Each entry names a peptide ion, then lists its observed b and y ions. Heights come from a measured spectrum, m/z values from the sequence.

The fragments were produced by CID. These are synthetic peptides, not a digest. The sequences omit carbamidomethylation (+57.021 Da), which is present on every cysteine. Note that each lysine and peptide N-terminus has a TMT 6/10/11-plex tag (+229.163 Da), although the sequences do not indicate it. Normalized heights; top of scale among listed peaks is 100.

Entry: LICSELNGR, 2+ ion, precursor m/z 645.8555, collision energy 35
230.137		40 = y4++
232.140		4 = y2
294.659		2 = y5++
343.254		57 = b1
346.183		3 = y3
456.338		41 = b2
459.267		64 = y4
588.310		13 = y5
616.369		25 = b3
675.342		24 = y6
703.401		15 = b4
832.444		100 = b5
835.373		71 = y7
945.528		36 = b6
948.457		94 = y8
1059.571		22 = b7
1116.592		18 = b8

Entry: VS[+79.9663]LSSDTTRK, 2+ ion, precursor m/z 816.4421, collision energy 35
329.239		7 = b1
376.276		39 = y1
425.253		1 = y5++
496.237		5 = b2
512.285		3 = y7++
532.377		7 = y2
609.321		5 = b3
628.808		26 = b9++
633.424		6 = y3
652.326		8 = y9++
696.353		6 = b4
734.472		53 = y4
783.385		100 = b5
849.499		4 = y5
898.412		23 = b6
936.531		7 = y6
999.460		2 = b7
1023.563		10 = y7
1100.507		4 = b8
1136.647		15 = y8
1256.609		11 = b9
1303.646		2 = y9

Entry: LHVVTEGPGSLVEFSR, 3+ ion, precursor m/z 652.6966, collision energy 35
240.660		2 = b2++
262.151		5 = y2
290.194		16 = b3++
339.729		29 = b4++
343.254		5 = b1
375.711		3 = y6++
390.252		21 = b5++
409.219		23 = y3
454.774		37 = b6++
480.313		33 = b2
483.285		59 = b7++
496.264		96 = y9++
524.775		43 = y10++
531.811		5 = b8++
538.262		41 = y4
560.322		24 = b9++
579.382		35 = b3
589.296		16 = y11++
603.838		31 = b10++
637.330		100 = y5
639.820		30 = y12++
660.380		8 = b11++
678.450		64 = b4
689.354		6 = y13++
709.914		33 = b12++
750.414		27 = y6
774.435		37 = b13++
779.498		12 = b5
807.418		2 = y15++
837.446		21 = y7
847.969		12 = b14++
891.485		10 = b15++
894.468		11 = y8
908.540		27 = b6
965.562		50 = b7
991.521		67 = y9
1048.542		43 = y10
1177.585		8 = y11
1278.632		12 = y12

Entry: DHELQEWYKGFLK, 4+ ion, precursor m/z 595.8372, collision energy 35
241.632		3 = b2++
306.153		21 = b3++
345.197		4 = b1
362.695		17 = b4++
376.276		25 = y1
405.262		2 = y6+++
426.724		39 = b5++
467.288		8 = y7+++
482.256		23 = b2
489.360		44 = y2
491.246		92 = b6++
510.302		2 = y8+++
525.857		46 = y5++
552.989		13 = y9+++
563.300		100 = b9+++
582.307		15 = b10+++
584.285		37 = b7++
607.389		99 = y6++
611.299		19 = b3
631.330		18 = b11+++
633.698		2 = y11+++
636.428		11 = y3
665.817		21 = b8++
669.024		20 = b12+++
679.384		2 = y12+++
693.450		42 = y4
700.429		97 = y7++
724.383		27 = b4
764.950		89 = y8++
828.979		45 = y9++
844.446		1 = b9++
852.441		7 = b5
872.957		3 = b10++
885.521		6 = y10++
946.491		3 = b11++
981.484		9 = b6
1167.563		1 = b7

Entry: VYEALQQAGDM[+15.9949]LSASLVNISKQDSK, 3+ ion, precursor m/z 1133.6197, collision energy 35
463.308		50 = y2
621.345		25 = b3
689.409		17 = y8++
692.382		25 = b4
805.466		25 = b5
839.001		8 = y11++
874.520		8 = y12++
918.036		17 = y13++
933.524		42 = b6
974.578		8 = y14++
1048.095		33 = y15++
1061.583		50 = b7
1105.609		17 = y16++
1150.683		25 = y6
1169.638		17 = y18++
1233.667		8 = y19++
1263.767		8 = y7
1297.697		17 = y20++
1304.668		33 = b10
1354.239		17 = y21++
1377.810		33 = y8
1389.757		25 = y22++
1411.262		8 = b22++
1454.279		8 = y23++
1468.776		100 = b23++
1476.879		17 = y9
1535.810		33 = y24++
1589.963		25 = y10
1676.995		8 = y11

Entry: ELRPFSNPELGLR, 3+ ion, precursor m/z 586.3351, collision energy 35
175.119		4 = y1
314.703		13 = b3++
342.706		7 = y6++
345.224		3 = y3
359.213		17 = b1
363.229		1 = b4++
436.763		1 = b5++
458.309		46 = y4
472.297		8 = b2
480.279		4 = b6++
537.301		19 = b7++
565.304		12 = y10++
628.398		3 = b3
643.354		2 = y11++
650.348		100 = b9++
684.404		31 = y6
699.896		51 = y12++
706.890		19 = b10++
735.401		49 = b11++
791.943		22 = b12++
798.447		5 = y7
885.479		6 = y8
959.551		1 = b6
1073.594		2 = b7
1129.600		10 = y10
1469.795		1 = b11

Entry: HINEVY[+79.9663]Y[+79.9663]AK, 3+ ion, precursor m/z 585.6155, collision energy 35
297.682		17 = b3++
362.203		57 = b4++
367.229		9 = b1
376.276		64 = y1
411.737		42 = b5++
447.313		50 = y2
467.190		90 = y4++
480.313		16 = b2
516.724		26 = y5++
533.252		62 = b6++
594.356		14 = b3
638.267		6 = y7++
654.767		100 = b7++
690.343		71 = y3
694.809		3 = y8++
723.399		25 = b4
822.467		44 = b5
933.372		46 = y4
1032.441		2 = y5
1065.497		1 = b6

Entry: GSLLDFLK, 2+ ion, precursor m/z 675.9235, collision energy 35
287.192		4 = b1
374.224		9 = b2
376.276		30 = y1
432.773		1 = y5++
487.308		19 = b3
489.360		14 = y2
532.831		3 = y7++
600.392		21 = b4
636.428		100 = y3
715.419		97 = b5
751.455		20 = y4
862.487		15 = b6
864.539		15 = y5
975.571		20 = b7
977.623		7 = y6
1064.655		4 = y7

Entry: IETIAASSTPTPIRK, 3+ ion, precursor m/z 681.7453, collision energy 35
343.254		30 = b1
371.760		8 = y4++
376.276		22 = y1
470.811		41 = y6++
472.297		46 = b2
521.335		14 = y7++
532.377		3 = y2
564.851		8 = y8++
573.345		38 = b3
608.367		27 = y9++
643.885		27 = y10++
686.429		27 = b4
735.946		24 = y12++
742.514		14 = y4
757.466		46 = b5
786.470		100 = y13++
828.503		35 = b6
834.480		27 = b14++
843.561		65 = y5
850.991		84 = y14++
915.535		16 = b7
940.614		54 = y6
1002.567		5 = b8
1041.662		11 = y7
1103.615		5 = b9
1128.694		8 = y8
1200.667		3 = b10
1215.726		11 = y9
1286.763		5 = y10
1301.715		3 = b11
1357.800		8 = y11

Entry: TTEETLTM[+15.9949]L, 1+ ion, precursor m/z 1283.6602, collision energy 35
432.266		3 = b2
561.308		17 = b3
690.351		37 = b4
791.398		52 = b5
904.482		98 = b6
1005.530		100 = b7
1152.566		37 = b8

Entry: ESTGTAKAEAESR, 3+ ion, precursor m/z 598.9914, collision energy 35
175.119		1 = y1
262.151		26 = y2
331.659		2 = y6++
359.213		4 = b1
446.245		2 = b2
462.231		9 = y4
510.288		1 = y7++
545.806		3 = y8++
547.292		2 = b3
567.332		16 = b7++
602.851		4 = b8++
604.314		2 = b4
624.841		2 = y10++
662.310		2 = y6
667.372		34 = b9++
675.365		3 = y11++
702.890		23 = b10++
705.362		2 = b5
718.881		14 = y12++
767.412		100 = b11++
776.399		2 = b6
810.928		16 = b12++

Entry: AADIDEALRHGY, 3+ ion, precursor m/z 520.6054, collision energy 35
182.081		5 = y1
239.103		16 = y2
266.635		3 = y4++
301.207		5 = b1
323.177		8 = y5++
372.244		5 = b2
376.162		18 = y3
480.730		20 = y8++
487.271		89 = b3
532.263		28 = y4
537.272		52 = y9++
592.827		65 = b9++
594.786		2 = y10++
600.355		41 = b4
630.304		2 = y11++
645.347		43 = y5
661.357		100 = b10++
689.867		27 = b11++
715.382		85 = b5
716.384		57 = y6
844.425		26 = b6
845.426		22 = y7
915.462		12 = b7
960.453		7 = y8
1028.546		2 = b8

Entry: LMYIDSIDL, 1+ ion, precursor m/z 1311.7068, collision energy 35
474.295		12 = b2
637.358		24 = b3
750.442		25 = b4
865.469		96 = b5
952.501		43 = b6
1065.585		41 = b7
1180.612		100 = b8